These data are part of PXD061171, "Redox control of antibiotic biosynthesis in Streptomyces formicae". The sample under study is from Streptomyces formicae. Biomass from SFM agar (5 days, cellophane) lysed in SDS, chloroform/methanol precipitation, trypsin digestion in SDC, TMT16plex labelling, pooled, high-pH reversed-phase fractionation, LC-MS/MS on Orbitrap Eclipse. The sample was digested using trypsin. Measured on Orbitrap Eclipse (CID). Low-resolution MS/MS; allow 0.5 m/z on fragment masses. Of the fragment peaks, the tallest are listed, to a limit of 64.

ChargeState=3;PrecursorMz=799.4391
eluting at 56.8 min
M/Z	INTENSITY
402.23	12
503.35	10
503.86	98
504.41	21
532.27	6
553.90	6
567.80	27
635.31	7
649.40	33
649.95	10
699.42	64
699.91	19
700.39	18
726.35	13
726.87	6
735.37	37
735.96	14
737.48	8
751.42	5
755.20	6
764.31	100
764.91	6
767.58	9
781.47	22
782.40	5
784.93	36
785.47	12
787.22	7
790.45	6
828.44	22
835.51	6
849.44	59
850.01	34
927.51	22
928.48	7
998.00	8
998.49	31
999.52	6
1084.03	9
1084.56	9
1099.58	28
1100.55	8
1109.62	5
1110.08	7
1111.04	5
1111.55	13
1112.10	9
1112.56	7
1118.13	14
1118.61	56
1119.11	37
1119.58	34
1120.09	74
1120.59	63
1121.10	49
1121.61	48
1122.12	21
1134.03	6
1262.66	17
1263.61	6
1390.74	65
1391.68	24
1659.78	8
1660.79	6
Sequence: (+304.21)-K(+304.21)GPDGAYTAVEPAEGAVR
P(correct): 0.99
Mods: a TMTpro tag on the N-terminus and a TMTpro tag on K1 | Elemental formula: C93[13C]14H172N24[15N]4O33 | Share of listed intensity explained: 45% | Cleavages seen: 11 of 17 | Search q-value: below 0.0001 | Protein match: Putative helicase protein (KY5_3109c, A0A291Q9F3) | Observed mass: 2395.295 Da | Residues whose order the peaks leave open: G2-D4, P12-E14, G15-V17
Marked peaks:
402.23,y4
699.42,y7
828.44,y8
927.51,y9
1099.58,y11
1262.66,y12
1390.74,y14
1659.78,y17
737.48,b1
503.86,b4^2+
532.27,b5^2+
567.80,b6^2+
649.40,b7^2+
699.91,b8^2+
735.37,b9^2+
784.93,b10^2+
849.44,b11^2+
998.00,b14^2+
1111.55,b17^2+
726.35,b9-H2O^2+
928.48,y9 isotope
1100.55,y11 isotope
1263.61,y12 isotope
1391.68,y14 isotope
1660.79,y17 isotope